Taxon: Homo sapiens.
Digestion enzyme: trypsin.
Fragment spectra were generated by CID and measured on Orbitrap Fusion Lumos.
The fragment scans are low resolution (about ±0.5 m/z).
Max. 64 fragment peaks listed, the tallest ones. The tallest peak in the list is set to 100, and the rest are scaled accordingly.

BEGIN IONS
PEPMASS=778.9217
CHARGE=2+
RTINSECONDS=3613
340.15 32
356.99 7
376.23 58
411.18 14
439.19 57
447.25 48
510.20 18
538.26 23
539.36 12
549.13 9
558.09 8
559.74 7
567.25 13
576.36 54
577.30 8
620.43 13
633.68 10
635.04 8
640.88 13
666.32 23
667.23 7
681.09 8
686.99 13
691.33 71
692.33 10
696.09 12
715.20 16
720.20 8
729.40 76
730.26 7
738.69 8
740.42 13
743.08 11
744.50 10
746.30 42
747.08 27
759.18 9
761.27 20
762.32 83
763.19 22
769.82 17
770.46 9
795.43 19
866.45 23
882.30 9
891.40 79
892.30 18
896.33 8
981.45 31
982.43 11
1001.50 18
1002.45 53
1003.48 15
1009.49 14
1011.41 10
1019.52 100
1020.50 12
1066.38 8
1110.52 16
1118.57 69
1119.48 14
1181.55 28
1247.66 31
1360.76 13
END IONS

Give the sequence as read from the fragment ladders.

The precursor ion (m/z 778.9217, charge 2+) has a neutral mass of 1555.829 Da.

y series from the C-terminal end, starting value H2O + H+ (19.018):
y1 376.23: +357.21 = K(+229.16)
y2 447.25: +71.02 = A
y3 576.36: +129.11 = E
y4 691.33: +114.97 = D
y5 762.32: +70.99 = A
y6 891.40: +129.08 = E
y7 1019.52: +128.12 = Q
y8 1118.57: +99.05 = V
y9 1247.66: +129.09 = E
y10 1360.76: +113.10 = L/I
Mass difference, last y ion to MH+: 196.08 = a gap that could be P + V

With a proton (1.007) as the starting point, the b ladder from the N-terminus reads:
b? 439.19: +438.18 = unidentified residues
b? 538.26: +99.07 = V
b? 666.32: +128.06 = Q
b? 795.43: +129.11 = E
b? 866.45: +71.02 = A
b? 981.45: +115.00 = D
b? 1110.52: +129.07 = E
b? 1181.55: +71.03 = A
How far from the last b ion to MH+ minus water? 357.28 = K(+229.16)

So far the sequence reads [196.08 Da]LEVQEADEAK(+229.16), with masses in place of the unread parts. L is written for L/I.

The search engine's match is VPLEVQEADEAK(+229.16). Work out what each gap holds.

VP weighs 196.121, for the gap of 196.08.
Whole peptide: calculated 1555.830 Da, measured 1555.829.

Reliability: 0.99
Annotated peaks: 376.23 [y1] | 411.18 [a4] | 439.19 [b4] | 447.25 [y2] | 510.20 [y7++ or a5] | 538.26 [b5] | 559.74 [y8++] | 576.36 [y3] | 577.30 [y3 M+1] | 666.32 [b6] | 667.23 [b6 M+1] | 681.09 [y10++] | 691.33 [y4] | 692.33 [y4 M+1] | 720.20 [y11-H2O++] | 729.40 [y11++] | 762.32 [y5] | 763.19 [y5 M+1] | 769.82 [precursor-H2O++] | 795.43 [b7] | 866.45 [b8] | 891.40 [y6] | 892.30 [y6 M+1] | 981.45 [b9] | 982.43 [b9 M+1] | 1001.50 [y7-H2O] | 1002.45 [y7-NH3] | 1003.48 [y7-NH3 M+1] | 1019.52 [y7] | 1020.50 [y7 M+1] | 1110.52 [b10] | 1118.57 [y8] | 1119.48 [y8 M+1] | 1181.55 [b11] | 1247.66 [y9] | 1360.76 [y10]